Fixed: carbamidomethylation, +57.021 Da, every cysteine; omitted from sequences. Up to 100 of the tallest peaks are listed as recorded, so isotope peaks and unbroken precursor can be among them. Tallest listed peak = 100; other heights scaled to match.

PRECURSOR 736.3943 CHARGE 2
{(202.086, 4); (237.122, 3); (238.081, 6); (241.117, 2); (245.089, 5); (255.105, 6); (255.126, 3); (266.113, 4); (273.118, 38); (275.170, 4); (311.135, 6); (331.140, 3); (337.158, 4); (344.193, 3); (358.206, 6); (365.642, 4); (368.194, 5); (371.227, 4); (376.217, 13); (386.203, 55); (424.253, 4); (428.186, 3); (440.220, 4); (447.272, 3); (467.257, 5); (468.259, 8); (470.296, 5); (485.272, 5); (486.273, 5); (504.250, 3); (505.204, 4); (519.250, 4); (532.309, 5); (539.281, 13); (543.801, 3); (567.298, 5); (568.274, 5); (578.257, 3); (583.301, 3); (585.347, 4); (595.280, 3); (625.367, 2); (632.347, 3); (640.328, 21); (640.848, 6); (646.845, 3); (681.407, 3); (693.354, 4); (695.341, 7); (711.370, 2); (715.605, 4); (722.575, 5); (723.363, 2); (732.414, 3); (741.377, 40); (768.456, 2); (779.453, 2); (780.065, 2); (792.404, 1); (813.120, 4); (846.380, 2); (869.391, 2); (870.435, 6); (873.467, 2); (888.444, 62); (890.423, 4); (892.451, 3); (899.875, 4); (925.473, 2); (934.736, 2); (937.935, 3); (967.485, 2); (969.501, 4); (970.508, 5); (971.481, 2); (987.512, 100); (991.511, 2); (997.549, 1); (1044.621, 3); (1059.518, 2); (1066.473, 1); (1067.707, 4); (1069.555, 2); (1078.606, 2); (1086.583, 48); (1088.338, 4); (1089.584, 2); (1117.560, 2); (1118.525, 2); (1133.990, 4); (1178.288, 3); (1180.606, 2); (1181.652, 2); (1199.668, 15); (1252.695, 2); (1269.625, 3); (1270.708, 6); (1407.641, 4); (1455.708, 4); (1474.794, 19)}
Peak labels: y2 +QK = 275.170; y3 +T = 376.217; y4 +Y = 539.281; y5 +T = 640.328; y6 +T = 741.377; y7 +F = 888.444; y8 +V = 987.512; y9 +V = 1086.583; y9(2+) = 543.801; y10 +L = 1199.668; y11 +A = 1270.708; b2 +NS = 202.086; b3 +A = 273.118; b4 +L = 386.203; b5 +V = 485.272; y3-H2O = 358.206; y6-H2O = 723.363; y7-H2O = 870.435; y8-H2O = 969.501; y9-NH3 = 1069.555; y10-H2O = 1181.652; y11-H2O = 1252.695; b3-H2O = 255.105; b4-H2O = 368.194; b5-H2O = 467.257; int SALV = 371.227
Leading candidate: NSALVVFTTYTQK (99%)
Monoisotopic mass: 1470.7718 Da | Cleavages seen: 10 of 12 | Source protein: Golgi to ER traffic protein 4 homolog (Get4, Q9D1H7) | Protein positions: 210-222 | Taxon: Mus musculus | Residues whose order the peaks leave open: N1-S2, Q12-K13

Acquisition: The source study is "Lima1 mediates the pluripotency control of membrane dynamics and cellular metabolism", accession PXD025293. The sample comes from Mus musculus. Conditions of this sample: treatment: proximity-dependent biotinylation of Lima1 interactors; extract: anti-biotin antibody enrichment of biotinylated peptides. Digestion enzyme: trypsin. MS used: timsTOF Pro. Fragment m/z values are singly charged equivalents where a charge could be assigned, and as recorded otherwise.